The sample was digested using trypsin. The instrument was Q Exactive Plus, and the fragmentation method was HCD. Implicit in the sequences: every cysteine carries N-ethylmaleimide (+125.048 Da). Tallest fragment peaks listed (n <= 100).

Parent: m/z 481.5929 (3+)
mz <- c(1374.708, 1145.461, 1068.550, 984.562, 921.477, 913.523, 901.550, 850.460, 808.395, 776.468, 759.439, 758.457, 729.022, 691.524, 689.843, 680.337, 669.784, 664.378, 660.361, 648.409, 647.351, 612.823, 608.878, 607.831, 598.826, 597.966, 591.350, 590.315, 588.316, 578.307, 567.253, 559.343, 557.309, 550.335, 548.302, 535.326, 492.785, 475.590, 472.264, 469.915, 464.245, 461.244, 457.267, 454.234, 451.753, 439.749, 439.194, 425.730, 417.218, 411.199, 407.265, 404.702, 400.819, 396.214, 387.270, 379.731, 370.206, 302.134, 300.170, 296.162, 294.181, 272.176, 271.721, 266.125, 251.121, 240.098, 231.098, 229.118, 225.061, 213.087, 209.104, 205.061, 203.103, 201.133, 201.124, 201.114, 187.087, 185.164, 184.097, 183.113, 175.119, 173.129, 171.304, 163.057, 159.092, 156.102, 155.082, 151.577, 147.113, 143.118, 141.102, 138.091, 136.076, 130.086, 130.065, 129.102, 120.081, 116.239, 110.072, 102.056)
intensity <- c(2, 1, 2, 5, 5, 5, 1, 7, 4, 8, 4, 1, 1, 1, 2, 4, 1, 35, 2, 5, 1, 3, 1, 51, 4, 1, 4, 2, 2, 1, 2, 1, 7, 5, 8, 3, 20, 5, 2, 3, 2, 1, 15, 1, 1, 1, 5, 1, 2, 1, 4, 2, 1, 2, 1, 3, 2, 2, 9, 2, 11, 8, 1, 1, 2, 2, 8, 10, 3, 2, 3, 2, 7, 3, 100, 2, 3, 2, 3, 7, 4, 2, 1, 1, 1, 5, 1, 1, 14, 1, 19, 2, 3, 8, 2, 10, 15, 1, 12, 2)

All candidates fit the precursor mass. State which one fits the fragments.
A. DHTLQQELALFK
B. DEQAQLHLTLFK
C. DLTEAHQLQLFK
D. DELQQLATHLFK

Answer: C

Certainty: 0.99
Identified fragments: y1 = 147.11, y2 = 294.18, y3 = 407.27, y4 = 535.33, y5 = 648.41, y6 = 776.47, y7 = 913.52, y7++ = 457.27, y8 = 984.56, y8++ = 492.79, y9++ = 557.31, y10++ = 607.83, y11++ = 664.38, b2 = 229.12, y1-H2O = 129.10, y1-NH3 = 130.09, y6-NH3 = 759.44, y9-H2O++ = 548.30, y10-H2O++ = 598.83, a2 = 201.12, parent-H2O+++ = 475.59, int. TE-CO = 203.10, int. AH = 209.10, int. TE-H2O = 213.09, int. TE = 231.10, int. HQ = 266.13, int. TEA = 302.13, int. QLQ = 370.21, int. TEAH = 439.19, Imm-E = 102.06, Imm-H = 110.07, Imm-F = 120.08